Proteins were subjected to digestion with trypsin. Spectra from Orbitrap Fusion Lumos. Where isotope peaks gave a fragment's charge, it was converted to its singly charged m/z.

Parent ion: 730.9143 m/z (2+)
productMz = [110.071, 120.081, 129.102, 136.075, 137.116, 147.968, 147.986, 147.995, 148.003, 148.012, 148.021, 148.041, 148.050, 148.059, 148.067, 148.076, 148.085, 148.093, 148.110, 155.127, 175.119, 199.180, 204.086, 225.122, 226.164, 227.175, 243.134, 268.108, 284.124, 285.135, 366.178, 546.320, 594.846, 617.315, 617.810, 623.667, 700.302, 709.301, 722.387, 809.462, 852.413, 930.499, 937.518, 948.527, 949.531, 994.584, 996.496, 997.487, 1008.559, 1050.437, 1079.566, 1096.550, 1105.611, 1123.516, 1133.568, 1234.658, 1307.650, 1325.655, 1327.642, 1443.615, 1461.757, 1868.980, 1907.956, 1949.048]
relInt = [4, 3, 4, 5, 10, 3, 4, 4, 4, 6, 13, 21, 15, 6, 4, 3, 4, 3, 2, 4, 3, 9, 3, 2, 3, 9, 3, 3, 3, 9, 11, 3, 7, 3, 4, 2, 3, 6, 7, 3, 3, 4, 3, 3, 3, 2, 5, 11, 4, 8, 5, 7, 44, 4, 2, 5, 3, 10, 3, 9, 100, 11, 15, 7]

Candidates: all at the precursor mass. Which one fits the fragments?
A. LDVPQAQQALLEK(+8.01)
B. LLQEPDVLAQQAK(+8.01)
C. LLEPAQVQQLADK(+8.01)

Pick C, LLEPAQVQQLADK(+8.01). Matched b and y ions per candidate: 1 for A, 4 for B and 7 for C.

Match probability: 99%
Fragment annotation: y1-18 (137.12), y1 (155.13), a2 (199.18), b2 (227.18), y7 (809.46), y8 (937.52), y9 (1008.56), y10 (1105.61), y11 (1234.66)